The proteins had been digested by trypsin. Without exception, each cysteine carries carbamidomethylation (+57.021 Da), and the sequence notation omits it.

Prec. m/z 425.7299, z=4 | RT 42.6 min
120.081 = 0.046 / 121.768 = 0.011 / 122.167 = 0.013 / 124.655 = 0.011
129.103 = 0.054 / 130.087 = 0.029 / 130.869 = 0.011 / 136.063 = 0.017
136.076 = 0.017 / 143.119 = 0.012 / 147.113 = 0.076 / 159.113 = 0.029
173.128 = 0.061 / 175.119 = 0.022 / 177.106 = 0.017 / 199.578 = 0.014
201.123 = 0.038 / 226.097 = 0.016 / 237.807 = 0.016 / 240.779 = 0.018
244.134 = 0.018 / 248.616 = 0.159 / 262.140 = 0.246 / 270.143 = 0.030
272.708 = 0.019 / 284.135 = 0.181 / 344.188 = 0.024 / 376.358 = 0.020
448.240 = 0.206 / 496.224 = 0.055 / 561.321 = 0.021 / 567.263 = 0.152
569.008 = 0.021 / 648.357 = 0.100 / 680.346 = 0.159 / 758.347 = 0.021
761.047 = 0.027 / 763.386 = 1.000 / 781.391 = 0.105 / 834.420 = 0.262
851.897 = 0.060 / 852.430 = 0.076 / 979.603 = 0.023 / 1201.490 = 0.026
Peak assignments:
147.113  y1 +K
262.140  y2 +D
448.240  y4 +SV
561.321  y5 +L
648.357  y6 +S
496.224  b4
248.616  b4++
567.263  b5 +A
284.135  b5++
680.346  b6 +L
781.391  b7 +T
852.430  b8 +A
129.103  y1-H2O
130.087  y1-NH3
763.386  b7-H2O
834.420  b8-H2O
173.128  internal-VT-CO
201.123  internal-VT
Rank 1: RSHDALTAVTSLSVDK (confidence 99%)
Modified residues: none; Formula: C71H122N22O26; Calculated mass: 1698.8901 Da; Precursor mass error: +0.3 ppm; Explained intensity: 84%; Bonds covered: 10 of 15; Measured neutral mass: 1698.890 Da